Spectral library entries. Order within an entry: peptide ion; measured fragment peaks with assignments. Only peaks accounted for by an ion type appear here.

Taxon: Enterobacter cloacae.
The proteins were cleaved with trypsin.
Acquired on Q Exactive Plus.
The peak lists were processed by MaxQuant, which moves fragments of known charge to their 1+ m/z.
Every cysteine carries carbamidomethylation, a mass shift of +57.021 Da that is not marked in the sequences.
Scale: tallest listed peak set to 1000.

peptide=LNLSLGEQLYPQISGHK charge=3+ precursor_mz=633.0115
136.076 -- 251 "imm. Y"
143.118 -- 22 "internal LG-CO"
147.113 -- 31 "y1"
171.113 -- 21 "internal LG"
173.128 -- 26 "internal LS-CO"
183.113 -- 76 "internal LS-H2O"
187.071 -- 32 "internal GE"
200.140 -- 71 "a2"
201.124 -- 74 "internal LS"
211.108 -- 76 "b2-NH3"
226.119 -- 50 "internal PQ"
228.135 -- 260 "b2"
284.171 -- 22 "y2"
315.131 -- 77 "internal GEQ"
341.194 -- 37 "y3"
410.243 -- 20 "b4-H2O"
428.218 -- 187 "internal LGEQ"
541.310 -- 88 "y5"
620.316 -- 64 "internal PQISGH"
669.373 -- 28 "y6"
748.409 -- 58 "y7-H2O"
766.422 -- 1000 "y7"
838.439 -- 30 "b8-NH3"
855.462 -- 57 "b8"
911.471 -- 24 "y8-H2O"
929.484 -- 315 "y8"
951.523 -- 25 "b9-NH3"
968.544 -- 33 "b9"
1042.570 -- 116 "y9"
1153.604 -- 35 "y10-NH3"
1170.627 -- 36 "y10"
Match probability: 0.99

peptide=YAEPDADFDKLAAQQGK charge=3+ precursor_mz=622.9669
129.103 -- 98 "y1-H2O"
136.076 -- 730 "imm. Y"
157.134 -- 128 "internal LA-CO"
185.129 -- 246 "internal LA"
201.087 -- 48 "internal AE"
204.135 -- 105 "y2"
207.113 -- 589 "a2"
213.087 -- 88 "internal PD"
235.108 -- 456 "b2"
284.125 -- 43 "internal PDA"
302.099 -- 36 "internal DAD"
314.182 -- 49 "y3-H2O"
315.167 -- 63 "y3-NH3"
332.193 -- 81 "y3"
364.151 -- 64 "b3"
399.152 -- 112 "internal PDAD"
443.224 -- 45 "y4-NH3"
460.249 -- 47 "y4"
531.289 -- 153 "y5"
602.326 -- 258 "y6"
661.246 -- 75 "internal PDADFD"
715.410 -- 169 "y7"
843.512 -- 115 "y8"
958.535 -- 110 "y9"
1105.601 -- 178 "y10"
1220.627 -- 134 "y11"
1291.667 -- 223 "y12"
1406.690 -- 204 "y13"
1485.722 -- 116 "y14-H2O"
1503.745 -- 1000 "y14"
1614.777 -- 297 "y15-H2O"
1703.823 -- 91 "y16"
Match probability: 0.99

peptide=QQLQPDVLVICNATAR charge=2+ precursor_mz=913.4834
175.119 -- 80 "y1"
239.115 -- 67 "b2-H2O"
240.099 -- 82 "b2-NH3"
257.126 -- 105 "b2"
352.200 -- 39 "b3-H2O"
353.182 -- 133 "b3-NH3"
370.211 -- 94 "b3"
480.262 -- 101 "b4-H2O"
481.246 -- 44 "b4-NH3"
692.319 -- 72 "y6"
805.402 -- 96 "y7"
1017.560 -- 175 "y9"
1116.625 -- 76 "y10"
1328.703 -- 1000 "y12"
1456.772 -- 52 "y13"
1569.856 -- 51 "y14"
Match probability: 0.99